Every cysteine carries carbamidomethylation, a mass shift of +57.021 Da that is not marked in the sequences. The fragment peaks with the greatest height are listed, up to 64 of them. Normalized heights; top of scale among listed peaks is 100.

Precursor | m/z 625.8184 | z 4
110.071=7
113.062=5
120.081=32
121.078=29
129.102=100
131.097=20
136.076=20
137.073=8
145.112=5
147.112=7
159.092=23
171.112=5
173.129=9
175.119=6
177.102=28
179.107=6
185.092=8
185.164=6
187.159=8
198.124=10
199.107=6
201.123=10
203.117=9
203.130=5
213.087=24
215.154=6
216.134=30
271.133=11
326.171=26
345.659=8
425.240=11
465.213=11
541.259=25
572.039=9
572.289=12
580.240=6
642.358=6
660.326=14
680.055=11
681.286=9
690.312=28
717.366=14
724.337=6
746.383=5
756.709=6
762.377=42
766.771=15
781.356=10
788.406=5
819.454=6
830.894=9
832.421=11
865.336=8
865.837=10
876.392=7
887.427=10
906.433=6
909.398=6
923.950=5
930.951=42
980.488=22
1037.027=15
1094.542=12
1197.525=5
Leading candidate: SKPDLVSLVNHLCKDLTDACSK
Assignment confidence: 99%
Mods: only the fixed ones | Elemental formula: C105H178N30O36S2 | Theoretical neutral mass: 2499.2461 Da | Intensity explained: 47% | Order taken from the database: S1-K2, H11-L12, C13-K14, D15-L16, A19-S21
Identified fragments: 110.071 imm(H) | 129.102 y_1-H2O | 147.112 y_1 | 198.124 b_2-H2O | 199.107 b_2-NH3 | 216.134 b_2 | 326.171 internal PDL | 425.240 internal PDLV | 465.213 y_4 | 572.039 y_20 4+ | 572.289 y_20 4+ iso1 | 580.240 y_5 | 681.286 y_6 | 724.337 y_12 2+ | 762.377 y_20 3+ | 781.356 y_13 2+ | 830.894 y_14 2+ | 887.427 y_15 2+ | 909.398 y_8 | 930.951 y_16 2+ | 980.488 y_17 2+ | 1037.027 y_18 2+ | 1094.542 y_19 2+ | 1197.525 y_10

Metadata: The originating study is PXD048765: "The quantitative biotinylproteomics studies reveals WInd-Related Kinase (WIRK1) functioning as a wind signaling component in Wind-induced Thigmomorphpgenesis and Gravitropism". Origin (species): Arabidopsis thaliana. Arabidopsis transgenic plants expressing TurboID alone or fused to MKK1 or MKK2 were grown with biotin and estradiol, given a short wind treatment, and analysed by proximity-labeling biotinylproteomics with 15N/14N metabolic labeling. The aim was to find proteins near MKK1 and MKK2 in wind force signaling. Recorded for this sample: material: aerial parts; treatment: wind 4 m/s for 5 min; genotype: MKK1-TurboID transgenic. Spectrometer: Orbitrap Fusion Lumos.